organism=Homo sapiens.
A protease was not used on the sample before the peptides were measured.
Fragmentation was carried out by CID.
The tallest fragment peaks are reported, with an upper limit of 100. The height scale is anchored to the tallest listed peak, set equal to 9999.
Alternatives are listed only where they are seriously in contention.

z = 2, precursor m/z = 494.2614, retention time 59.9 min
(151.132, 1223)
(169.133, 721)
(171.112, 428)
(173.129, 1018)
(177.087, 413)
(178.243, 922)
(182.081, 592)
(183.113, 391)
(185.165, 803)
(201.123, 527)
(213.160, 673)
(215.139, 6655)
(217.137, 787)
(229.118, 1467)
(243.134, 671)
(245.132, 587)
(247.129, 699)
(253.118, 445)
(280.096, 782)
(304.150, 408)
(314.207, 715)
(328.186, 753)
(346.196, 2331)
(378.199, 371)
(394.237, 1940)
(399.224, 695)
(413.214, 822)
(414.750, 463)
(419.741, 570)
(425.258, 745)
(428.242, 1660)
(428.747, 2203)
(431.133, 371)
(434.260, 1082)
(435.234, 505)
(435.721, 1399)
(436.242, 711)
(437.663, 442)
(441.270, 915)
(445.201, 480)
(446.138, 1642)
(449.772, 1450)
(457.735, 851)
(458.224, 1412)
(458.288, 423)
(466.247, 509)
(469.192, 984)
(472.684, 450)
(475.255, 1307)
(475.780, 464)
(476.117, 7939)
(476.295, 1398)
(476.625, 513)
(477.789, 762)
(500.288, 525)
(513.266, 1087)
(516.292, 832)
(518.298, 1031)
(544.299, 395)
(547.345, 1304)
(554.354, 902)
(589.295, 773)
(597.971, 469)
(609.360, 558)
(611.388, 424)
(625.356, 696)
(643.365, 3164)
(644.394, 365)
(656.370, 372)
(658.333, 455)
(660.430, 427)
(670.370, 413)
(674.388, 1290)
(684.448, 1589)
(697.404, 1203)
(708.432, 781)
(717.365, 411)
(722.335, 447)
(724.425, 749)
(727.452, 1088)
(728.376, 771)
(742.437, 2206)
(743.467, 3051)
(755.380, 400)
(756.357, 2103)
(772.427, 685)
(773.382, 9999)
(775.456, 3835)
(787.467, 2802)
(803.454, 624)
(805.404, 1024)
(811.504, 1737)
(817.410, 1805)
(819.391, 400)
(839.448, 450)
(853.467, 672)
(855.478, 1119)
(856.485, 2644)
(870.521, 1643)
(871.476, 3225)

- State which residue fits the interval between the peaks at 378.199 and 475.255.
  The observed gap, 97.056, agrees with the residue mass of proline (P), 97.053.

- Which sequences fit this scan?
  #1 AVLDNPYPV [very high]

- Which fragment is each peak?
  215.139 = y2; 378.199 = y3; 475.255 = y4; 589.295 = y5; 817.410 = y7; 171.112 = b2; 399.224 = b4; 513.266 = b5; 773.382 = b7; 756.357 = b7-17
Probable co-eluting peptide: VLDLLKTSV, 2+, precursor 494.31. Ions: 213.160 = b2; 328.186 = b3; 434.260 = y4; 441.270 = b4; 547.345 = y5; 554.354 = b5; 660.430 = y6; 775.456 = y7